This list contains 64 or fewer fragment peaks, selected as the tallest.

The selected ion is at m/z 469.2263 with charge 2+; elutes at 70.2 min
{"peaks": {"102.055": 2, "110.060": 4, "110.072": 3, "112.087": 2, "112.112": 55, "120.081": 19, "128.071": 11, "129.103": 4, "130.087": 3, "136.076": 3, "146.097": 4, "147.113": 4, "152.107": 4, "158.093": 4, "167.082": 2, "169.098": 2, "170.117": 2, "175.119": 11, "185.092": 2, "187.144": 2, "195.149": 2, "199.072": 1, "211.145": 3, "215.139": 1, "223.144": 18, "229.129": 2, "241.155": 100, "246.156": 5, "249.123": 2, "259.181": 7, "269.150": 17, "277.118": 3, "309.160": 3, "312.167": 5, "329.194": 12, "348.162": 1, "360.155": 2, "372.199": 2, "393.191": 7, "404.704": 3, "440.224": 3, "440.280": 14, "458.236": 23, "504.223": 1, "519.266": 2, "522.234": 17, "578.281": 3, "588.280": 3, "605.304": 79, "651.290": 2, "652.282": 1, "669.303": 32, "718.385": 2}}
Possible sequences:
1. (+26)-ELFEM(ox)AR (fair)
Ions assigned: 102.06 -> imm E, 112.09 -> imm R-NH3, 120.08 -> imm F, 128.07 -> a1, 158.09 -> y1-NH3, 175.12 -> y1, 229.13 -> y2-NH3, 241.16 -> a2, 246.16 -> y2, 249.12 -> int FE-CO, 269.15 -> b2, 277.12 -> int FE, 329.19 -> y3-CH4SO, 393.19 -> y3, 458.24 -> y4-CH4SO, 504.22 -> y4-H2O, 522.23 -> y4, 605.30 -> y5-CH4SO, 651.29 -> y5-H2O, 652.28 -> y5-NH3, 669.30 -> y5, 718.39 -> y6-CH4SO

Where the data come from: The sample material stems from Homo sapiens. Conditions of this sample: strain: HCT116; material: cells; genotype: PSMD6-EGFP-3xFLAG knock-in (homozygous); treatment: formaldehyde cross-linking 0.2%; extract: anti-FLAG pull-down, FLAG peptide elution. Protease for the digest: trypsin. MS instrument: Q Exactive | fragmentation: HCD.